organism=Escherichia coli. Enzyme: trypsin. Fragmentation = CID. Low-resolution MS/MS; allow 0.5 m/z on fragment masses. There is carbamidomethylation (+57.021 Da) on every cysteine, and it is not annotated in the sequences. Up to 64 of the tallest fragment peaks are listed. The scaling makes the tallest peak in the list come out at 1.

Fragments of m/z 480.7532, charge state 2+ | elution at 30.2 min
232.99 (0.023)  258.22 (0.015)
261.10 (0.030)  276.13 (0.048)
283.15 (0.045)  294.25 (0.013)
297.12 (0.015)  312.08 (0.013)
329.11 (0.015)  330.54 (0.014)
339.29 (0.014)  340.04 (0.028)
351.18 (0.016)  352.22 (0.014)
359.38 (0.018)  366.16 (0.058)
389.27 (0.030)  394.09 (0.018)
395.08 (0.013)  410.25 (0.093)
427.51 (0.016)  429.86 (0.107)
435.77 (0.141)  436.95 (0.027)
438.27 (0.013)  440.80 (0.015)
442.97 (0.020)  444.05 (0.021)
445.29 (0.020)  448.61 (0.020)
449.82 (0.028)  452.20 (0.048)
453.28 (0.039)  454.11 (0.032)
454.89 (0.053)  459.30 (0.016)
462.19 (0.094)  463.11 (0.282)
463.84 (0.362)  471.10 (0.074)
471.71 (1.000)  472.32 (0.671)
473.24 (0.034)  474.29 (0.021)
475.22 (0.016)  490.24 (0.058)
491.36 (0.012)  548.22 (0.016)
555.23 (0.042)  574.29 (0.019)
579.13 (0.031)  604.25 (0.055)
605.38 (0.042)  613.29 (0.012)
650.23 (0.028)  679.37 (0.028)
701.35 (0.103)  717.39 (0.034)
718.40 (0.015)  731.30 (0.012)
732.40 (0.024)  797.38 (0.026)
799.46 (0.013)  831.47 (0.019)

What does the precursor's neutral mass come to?
959.492 Da, which is the difference m/z − 1.00728 multiplied by 2.

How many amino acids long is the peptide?
8 residues long.

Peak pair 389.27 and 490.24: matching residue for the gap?
The gap comes to 100.97. The residue that fits is threonine (T), residue mass 101.05.

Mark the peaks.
{"y2 +EK": 276.13, "y3 +L": 389.27, "y4 +T": 490.24, "y5 +N": 604.25, "y6 +L": 717.39, "b4": 471.10, "b3-NH3": 340.04, "b5-NH3": 555.23, "b7-NH3": 797.38, "precursor-H2O++": 471.71, "y4 M+1": 491.36, "y6 M+1": 718.40}

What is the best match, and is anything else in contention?
QDLNTLEK [0.99]

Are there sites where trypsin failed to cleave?
None.